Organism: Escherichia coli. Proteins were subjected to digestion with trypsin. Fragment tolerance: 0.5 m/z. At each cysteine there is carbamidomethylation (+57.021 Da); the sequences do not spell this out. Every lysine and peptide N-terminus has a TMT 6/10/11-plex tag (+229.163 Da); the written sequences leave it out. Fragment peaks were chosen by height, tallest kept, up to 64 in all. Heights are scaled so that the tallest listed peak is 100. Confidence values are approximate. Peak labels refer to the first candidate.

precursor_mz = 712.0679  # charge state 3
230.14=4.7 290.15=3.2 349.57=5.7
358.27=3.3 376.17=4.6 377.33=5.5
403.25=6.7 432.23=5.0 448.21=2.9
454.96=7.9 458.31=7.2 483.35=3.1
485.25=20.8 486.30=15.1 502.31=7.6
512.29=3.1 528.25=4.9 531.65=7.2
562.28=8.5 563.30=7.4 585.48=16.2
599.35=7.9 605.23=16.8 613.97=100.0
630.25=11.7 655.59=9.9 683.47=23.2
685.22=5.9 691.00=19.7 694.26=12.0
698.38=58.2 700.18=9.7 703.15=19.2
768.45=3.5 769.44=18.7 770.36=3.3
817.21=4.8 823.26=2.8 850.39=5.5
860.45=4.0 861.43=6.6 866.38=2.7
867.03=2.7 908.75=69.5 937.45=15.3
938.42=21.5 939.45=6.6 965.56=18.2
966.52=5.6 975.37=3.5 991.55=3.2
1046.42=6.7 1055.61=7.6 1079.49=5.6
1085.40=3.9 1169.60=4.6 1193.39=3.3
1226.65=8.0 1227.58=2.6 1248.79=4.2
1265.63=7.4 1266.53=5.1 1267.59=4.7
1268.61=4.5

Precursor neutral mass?
It comes to 2133.182 Da, via (m/z − 1.00728) × 3.

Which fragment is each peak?
* 290.15 = y2 +DR
* 403.25 = y3 +I
* 502.31 = y4 +V
* 698.38 = y6 +PV
* 1055.61 = y9 +M(ox)PI
* 528.25 = y9^2
* 1169.60 = y10 +N
* 585.48 = y10^2
* 683.47 = y12^2 +PV
* 768.45 = y14^2 +LG
* 358.27 = b2 +AG
* 512.29 = b4 +PG
* 599.35 = b5 +S
* 769.44 = b7 +LG
* 965.56 = b9 +PV
* 483.35 = b9^2
* 1226.65 = b11 +NM(ox)
* 613.97 = b11^2
* 485.25 = y4-17
* 703.15 = y13-18^2
* 605.23 = b11-18^2 or b11-17^2
* 908.75 = y8 or y18-18^2
* 770.36 = b7+i
* 966.52 = b9+i
* 1227.58 = b11+i

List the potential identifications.
AGPGSLGPVNM(ox)PIPVVIDR 99%

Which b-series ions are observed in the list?
b2, b4, b5, b7, b9 and b11.